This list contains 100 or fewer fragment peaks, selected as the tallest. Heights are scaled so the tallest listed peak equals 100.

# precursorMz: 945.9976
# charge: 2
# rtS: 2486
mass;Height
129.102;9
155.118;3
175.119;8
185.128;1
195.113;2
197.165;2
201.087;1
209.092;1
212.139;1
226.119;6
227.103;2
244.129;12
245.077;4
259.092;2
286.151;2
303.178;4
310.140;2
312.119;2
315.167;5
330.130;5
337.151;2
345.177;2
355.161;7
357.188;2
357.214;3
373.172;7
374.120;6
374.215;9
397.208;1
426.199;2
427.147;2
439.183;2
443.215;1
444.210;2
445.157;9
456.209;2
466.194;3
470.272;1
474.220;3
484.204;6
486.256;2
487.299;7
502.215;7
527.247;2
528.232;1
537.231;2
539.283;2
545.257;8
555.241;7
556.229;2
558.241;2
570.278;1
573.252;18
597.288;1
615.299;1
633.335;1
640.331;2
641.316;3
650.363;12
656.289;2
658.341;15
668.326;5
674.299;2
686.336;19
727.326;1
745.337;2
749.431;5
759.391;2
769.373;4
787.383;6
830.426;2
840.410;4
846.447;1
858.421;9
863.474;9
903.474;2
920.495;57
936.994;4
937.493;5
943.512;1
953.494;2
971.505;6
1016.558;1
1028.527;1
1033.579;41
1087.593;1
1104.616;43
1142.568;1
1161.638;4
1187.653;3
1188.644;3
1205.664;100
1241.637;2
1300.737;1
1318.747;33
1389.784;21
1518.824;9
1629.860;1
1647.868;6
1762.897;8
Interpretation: KDEEAITALGNVYLAQR
Est. probability: 99%
Runners-up: n/a
Mods: none | Elemental formula: C82H135N23O28 | Theoretical neutral mass: 1889.9847 Da | Precursor mass error: -2.1 ppm | Backbone bonds with an ion: 16 of 16 | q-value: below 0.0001
Interpreted peaks:
175.119,y1
185.128,internal AI
201.087,internal EA
226.119,b2-H2O
227.103,b2-NH3
244.129,b2
245.077,internal DE
259.092,internal EE
286.151,y2-NH3
303.178,y2
312.119,internal EEA-H2O
330.130,internal EEA
345.177,a3
355.161,b3-H2O
357.188,y3-NH3
357.214,internal AITA
373.172,b3
374.120,internal DEE
374.215,y3
443.215,internal EEAI
445.157,internal DEEA
470.272,y4-NH3
474.220,a4
484.204,b4-H2O
486.256,b9++
487.299,y4
502.215,b4
545.257,a5
555.241,b5-H2O
556.229,b5-NH3
573.252,b5
633.335,y5-NH3
650.363,y5
658.341,a6
668.326,b6-H2O
686.336,b6
749.431,y6
759.391,b14++
769.373,b7-H2O
787.383,b7
830.426,a8
840.410,b8-H2O
846.447,y7-NH3
858.421,b8
863.474,y7
903.474,y8-NH3
920.495,y8
936.994,prec-H2O++
937.493,prec-NH3++
943.512,a9
953.494,b9-H2O
971.505,b9
1016.558,y9-NH3
1028.527,b10
1033.579,y9
1087.593,y10-NH3
1104.616,y10
1142.568,b11
1187.653,y11-H2O
1188.644,y11-NH3
1205.664,y11
1241.637,b12
1300.737,y12-H2O
1318.747,y12
1389.784,y13
1518.824,y14
1629.860,y15-H2O
1647.868,y15
1762.897,y16

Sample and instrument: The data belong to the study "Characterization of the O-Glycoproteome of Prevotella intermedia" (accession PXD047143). Taxon: Prevotella intermedia ATCC 25611 = DSM 20706. Conditions of this sample: strain: ATCC 25611. The proteins underwent trypsin digestion. The data come from Orbitrap Fusion Lumos.